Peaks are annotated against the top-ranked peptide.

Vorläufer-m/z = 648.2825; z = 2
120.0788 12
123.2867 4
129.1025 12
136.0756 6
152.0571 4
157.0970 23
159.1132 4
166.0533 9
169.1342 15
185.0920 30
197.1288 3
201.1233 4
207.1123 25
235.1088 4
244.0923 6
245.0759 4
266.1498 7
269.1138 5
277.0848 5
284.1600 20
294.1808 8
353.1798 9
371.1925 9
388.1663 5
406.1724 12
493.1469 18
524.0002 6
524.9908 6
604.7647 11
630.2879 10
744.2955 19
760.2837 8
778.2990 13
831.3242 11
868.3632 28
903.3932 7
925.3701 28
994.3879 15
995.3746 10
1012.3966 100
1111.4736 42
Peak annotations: 120.08 Imm-F, 136.08 Imm-Y, 157.10 a2, 169.13 int. PV-28, 185.09 b2, 197.13 int. PV, 207.11 int. SF-28, 235.11 int. SF, 244.09 int. EN, 266.15 b3-18, 269.11 y2, 284.16 b3, 353.18 b4-18, 371.19 b4, 388.17 y3-18, 406.17 y3, 604.76 y10^2, 760.28 y6-18, 778.30 y6, 925.37 y7, 994.39 y8-18, 995.37 y8-17, 1012.40 y8, 1111.47 y9
Shortlist:
  SPVSFENEHSY (confidence 0.99)
Mods: none | Molecular formula: C57H78N14O21 | Explained intensity: 72% | Bond coverage: 7 of 10 | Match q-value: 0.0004 | Protein: Vascular cell adhesion protein 1 (VCAM1, P19320) | Residues: 371-381

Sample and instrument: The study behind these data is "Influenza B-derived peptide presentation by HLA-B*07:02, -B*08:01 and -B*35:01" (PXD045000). The sample originates from Homo sapiens. Sample conditions: strain: C1R.B*35:01; material: B-lymphoblastoid cells; genotype: transfected with HLA-B*35:01; treatment: uninfected; extract: HLA class I peptides immunopurified with W6/32 antibody; fraction: pool 4. Keep in mind that nobody digested this sample with a protease before measuring it. Measurements were performed with Q Exactive as the instrument.